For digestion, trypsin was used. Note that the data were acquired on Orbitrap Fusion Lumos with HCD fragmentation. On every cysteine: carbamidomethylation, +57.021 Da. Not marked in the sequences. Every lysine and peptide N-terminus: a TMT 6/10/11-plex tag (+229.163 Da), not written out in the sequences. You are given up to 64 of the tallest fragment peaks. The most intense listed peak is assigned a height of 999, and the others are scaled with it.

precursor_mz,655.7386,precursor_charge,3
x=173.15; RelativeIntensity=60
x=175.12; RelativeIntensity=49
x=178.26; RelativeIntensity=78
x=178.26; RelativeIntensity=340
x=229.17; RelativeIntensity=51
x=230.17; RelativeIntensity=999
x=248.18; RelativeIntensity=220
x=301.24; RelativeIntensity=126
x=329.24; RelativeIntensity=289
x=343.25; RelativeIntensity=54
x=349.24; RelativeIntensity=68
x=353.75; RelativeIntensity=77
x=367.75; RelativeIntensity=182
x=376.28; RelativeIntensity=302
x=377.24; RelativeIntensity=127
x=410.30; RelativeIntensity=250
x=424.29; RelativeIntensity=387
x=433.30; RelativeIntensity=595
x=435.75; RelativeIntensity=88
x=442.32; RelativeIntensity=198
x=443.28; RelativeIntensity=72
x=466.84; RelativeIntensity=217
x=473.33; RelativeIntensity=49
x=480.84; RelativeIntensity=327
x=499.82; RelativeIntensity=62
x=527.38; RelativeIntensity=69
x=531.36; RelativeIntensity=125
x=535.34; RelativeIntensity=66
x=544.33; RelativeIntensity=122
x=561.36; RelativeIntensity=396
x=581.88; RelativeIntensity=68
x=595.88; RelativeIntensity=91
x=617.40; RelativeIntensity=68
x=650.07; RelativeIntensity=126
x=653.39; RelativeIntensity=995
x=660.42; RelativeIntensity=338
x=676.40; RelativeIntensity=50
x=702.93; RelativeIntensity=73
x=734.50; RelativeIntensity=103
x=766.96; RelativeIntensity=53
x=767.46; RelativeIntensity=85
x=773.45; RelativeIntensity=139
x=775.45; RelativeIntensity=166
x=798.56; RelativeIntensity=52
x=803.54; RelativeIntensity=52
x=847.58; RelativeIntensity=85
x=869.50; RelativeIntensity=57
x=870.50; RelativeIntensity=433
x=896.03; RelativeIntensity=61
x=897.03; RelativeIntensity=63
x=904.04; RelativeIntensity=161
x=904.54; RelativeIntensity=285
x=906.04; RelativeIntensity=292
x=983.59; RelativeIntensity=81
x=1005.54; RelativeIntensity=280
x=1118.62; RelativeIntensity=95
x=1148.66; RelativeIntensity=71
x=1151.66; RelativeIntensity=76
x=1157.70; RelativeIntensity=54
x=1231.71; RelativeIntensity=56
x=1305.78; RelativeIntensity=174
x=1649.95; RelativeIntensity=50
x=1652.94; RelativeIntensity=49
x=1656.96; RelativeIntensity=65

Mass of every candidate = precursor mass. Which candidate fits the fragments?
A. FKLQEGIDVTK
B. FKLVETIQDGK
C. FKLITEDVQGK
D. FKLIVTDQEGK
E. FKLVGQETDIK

The peptide is FKLITEDVQGK (C).

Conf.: 99%
Interpreted peaks: 230.17 -> cleaved tag | 653.39 -> b7 2+ | 433.30 -> y2 | 561.36 -> y3 | 424.29 -> b3 2+ | 660.42 -> y4 | 480.84 -> b4 2+ | 376.28 -> y1 | 1005.54 -> y7 | 367.75 -> b2 2+ | 1305.78 -> b7 | 775.45 -> y5 | 377.24 -> b1 | 650.07 -> precursor-NH3 3+ | 531.36 -> b5 2+ | 544.33 -> y3-NH3 | 734.50 -> b2 | 1118.62 -> y8 | 595.88 -> b6 2+ | 767.46 -> b9 2+ 13C | 847.58 -> b3 | 702.93 -> b8 2+ | 349.24 -> a1 | 1231.71 -> y9 | 766.96 -> b9 2+
Likely co-fragmented peptide: VLPPNWK (2+), giving 442.32 -> b2 | 676.40 -> y3 | 773.45 -> y4 | 870.50 -> y5 | 983.59 -> y6